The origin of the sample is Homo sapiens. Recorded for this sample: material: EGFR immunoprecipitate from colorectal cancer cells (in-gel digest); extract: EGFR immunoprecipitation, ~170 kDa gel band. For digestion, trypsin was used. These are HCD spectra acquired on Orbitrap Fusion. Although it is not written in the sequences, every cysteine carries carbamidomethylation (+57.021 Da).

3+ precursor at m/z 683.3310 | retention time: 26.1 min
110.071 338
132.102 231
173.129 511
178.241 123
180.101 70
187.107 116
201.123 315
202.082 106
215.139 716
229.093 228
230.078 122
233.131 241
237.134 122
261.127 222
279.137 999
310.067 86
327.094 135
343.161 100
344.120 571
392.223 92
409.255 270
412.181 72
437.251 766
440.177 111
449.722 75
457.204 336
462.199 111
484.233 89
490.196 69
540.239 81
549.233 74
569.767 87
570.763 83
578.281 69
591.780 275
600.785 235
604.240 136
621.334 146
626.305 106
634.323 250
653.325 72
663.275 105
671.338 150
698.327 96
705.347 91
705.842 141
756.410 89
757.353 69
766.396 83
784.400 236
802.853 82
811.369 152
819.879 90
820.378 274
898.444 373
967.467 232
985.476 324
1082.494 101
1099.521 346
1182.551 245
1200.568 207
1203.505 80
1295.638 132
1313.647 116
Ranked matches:
1) SIVHPSYNSNTLNNDIM[+15.9949]L (99%)
Mods: oxidation on M17; Calculated mass: 2046.9681 Da; Error: +1.5 ppm; Intensity explained: 82%; Backbone bonds with an ion: 12 of 17; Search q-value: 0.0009; Organism: Bos taurus; Observed mass: 2046.971 Da; Stretches of unproven order: S1-I2, V3-H4, P5-S6, N13-D15
Peaks accounted for: 110.071 is Imm-H | 132.102 is y1 | 173.129 is a2 | 201.123 is b2 | 202.082 is internal NS | 215.139 is y2-CH4SO | 229.093 is internal NN | 230.078 is internal ND | 237.134 is internal VH | 261.127 is y2-H2O | 279.137 is y2 | 343.161 is internal NDI | 344.120 is internal NND | 392.223 is y3 | 409.255 is a4 | 437.251 is b4 | 449.722 is b8++ | 457.204 is internal LNND | 462.199 is internal PSYN | 484.233 is b9-H2O++ | 490.196 is internal NDIM[+15.9949] | 549.233 is internal PSYNS | 591.780 is b11-H2O++ | 600.785 is b11++ | 621.334 is b6 | 663.275 is internal PSYNSN | 671.338 is y6-CH4SO | 705.347 is b13-H2O++ | 705.842 is b13-NH3++ | 756.410 is a7 | 766.396 is b7-H2O | 784.400 is b7 | 819.879 is b15-H2O++ | 820.378 is b15-NH3++ | 898.444 is b8 | 967.467 is b9-H2O | 985.476 is b9 | 1082.494 is b10-NH3 | 1099.521 is b10 | 1182.551 is b11-H2O | 1200.568 is b11 | 1295.638 is b12-H2O | 1313.647 is b12